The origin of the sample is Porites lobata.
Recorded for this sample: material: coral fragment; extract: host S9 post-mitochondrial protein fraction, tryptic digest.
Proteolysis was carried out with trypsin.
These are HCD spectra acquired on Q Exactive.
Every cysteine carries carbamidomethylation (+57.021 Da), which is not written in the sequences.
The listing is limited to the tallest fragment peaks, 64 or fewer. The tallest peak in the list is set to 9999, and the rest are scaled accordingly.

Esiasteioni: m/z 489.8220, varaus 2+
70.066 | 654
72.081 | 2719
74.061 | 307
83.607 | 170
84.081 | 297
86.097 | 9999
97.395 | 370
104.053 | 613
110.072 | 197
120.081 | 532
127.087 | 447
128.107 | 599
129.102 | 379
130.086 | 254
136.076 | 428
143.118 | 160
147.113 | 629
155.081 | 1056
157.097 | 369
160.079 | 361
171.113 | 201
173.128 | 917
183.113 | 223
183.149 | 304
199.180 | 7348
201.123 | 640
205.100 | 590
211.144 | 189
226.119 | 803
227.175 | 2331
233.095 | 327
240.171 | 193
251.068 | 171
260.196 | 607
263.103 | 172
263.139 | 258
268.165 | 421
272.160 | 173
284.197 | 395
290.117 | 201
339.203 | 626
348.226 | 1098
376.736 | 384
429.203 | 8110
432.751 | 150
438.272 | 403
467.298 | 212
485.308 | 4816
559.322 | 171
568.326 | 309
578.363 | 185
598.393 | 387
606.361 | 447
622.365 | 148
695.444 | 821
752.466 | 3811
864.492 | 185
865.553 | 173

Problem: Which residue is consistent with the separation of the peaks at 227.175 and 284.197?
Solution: Here the gap is 57.022, a match for glycine (G) with its residue mass of 57.021.

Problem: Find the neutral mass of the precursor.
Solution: Taking the proton mass 1.00728 off the m/z and then multiplying by 2 gives 977.629 Da.

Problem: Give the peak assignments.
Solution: y(1) at 147.113 | y(2) at 260.196 | y(4) at 485.308 | y(5) at 598.393 | y(6) at 695.444 | y(6)^2 at 348.226 | y(7) at 752.466 | y(7)^2 at 376.736 | y(8) at 865.553 | b(2) at 227.175 | b(3) at 284.197 | y(1)-H2O at 129.102 | y(1)-NH3 at 130.086 | y(4)-H2O at 467.298 | a(2) at 199.180 | int. GP-CO at 127.087 | int. LG-CO at 143.118 | int. GP at 155.081 | int. LG at 171.113 | int. PL-CO at 183.149 | int. PL at 211.144 | int. PQ at 226.119 | int. LGP at 268.165 | int. LPQ at 339.203 | P immonium at 70.066 | K-NH3 immonium at 84.081 | L/I immonium at 86.097

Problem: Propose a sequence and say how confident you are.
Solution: LLGPLPQLK, 0.99

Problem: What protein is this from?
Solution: Opine dehydrogenase domain-containing protein (PLOB_00047653, A0ABN8PTI7), residues 263 to 271 (not unique: other genes encoding it, 2).

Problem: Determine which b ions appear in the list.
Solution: b2 and b3.

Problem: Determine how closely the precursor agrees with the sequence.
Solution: Expected m/z 489.8210; deviation +2.1 ppm.

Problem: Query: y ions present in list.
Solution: y1, y2, y4, y5, y6, y7 and y8.